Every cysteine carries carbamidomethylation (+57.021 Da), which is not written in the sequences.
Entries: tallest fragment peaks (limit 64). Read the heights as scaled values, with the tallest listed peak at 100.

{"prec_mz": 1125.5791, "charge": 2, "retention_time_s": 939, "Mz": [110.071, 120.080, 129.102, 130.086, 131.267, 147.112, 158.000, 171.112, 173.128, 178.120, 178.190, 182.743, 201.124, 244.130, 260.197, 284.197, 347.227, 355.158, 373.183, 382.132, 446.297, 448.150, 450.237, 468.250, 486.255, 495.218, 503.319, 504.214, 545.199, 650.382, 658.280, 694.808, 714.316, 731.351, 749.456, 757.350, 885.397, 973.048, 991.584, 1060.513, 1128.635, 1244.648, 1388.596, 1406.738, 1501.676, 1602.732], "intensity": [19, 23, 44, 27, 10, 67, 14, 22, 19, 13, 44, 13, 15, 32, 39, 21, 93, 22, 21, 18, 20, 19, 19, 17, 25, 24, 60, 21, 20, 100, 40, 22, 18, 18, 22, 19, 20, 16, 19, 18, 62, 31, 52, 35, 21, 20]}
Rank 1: LGLSDMNLYDHELVFGVSLK
Match confidence: high, 99%
Other contenders: -
Formula: C102H160N24O31S; Theoretical neutral mass: 2249.1402 Da; Bond coverage: 15 of 19; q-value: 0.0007; Precursor neutral mass: 2249.144 Da; Order not shown by the fragments: L1-G2, S4-D5, M6-N7, Y9-D10
Fragment assignments:
110.071 immonium H
120.080 immonium F
129.102 y1-H2O
130.086 y1-NH3
147.112 y1
171.112 b2
173.128 internal LS-CO
201.124 internal LS
244.130 internal GVS
260.197 y2
284.197 b3
347.227 y3
382.132 internal DHE
446.297 y4
448.150 internal SDMN
468.250 b5-H2O
486.255 b5
495.218 internal DHEL
503.319 y5
545.199 internal YDHE
650.382 y6
694.808 b12²⁺
714.316 b7-NH3
731.351 b7
749.456 y7
991.584 y9
1060.513 y19-NH3²⁺
1128.635 y10
1388.596 b12
1406.738 y12
1501.676 b13

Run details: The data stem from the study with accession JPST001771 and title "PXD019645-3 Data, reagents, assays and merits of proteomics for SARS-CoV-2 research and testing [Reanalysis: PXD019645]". The sample: material: cells. The sample was digested using trypsin. The spectra were recorded on Orbitrap Fusion Lumos.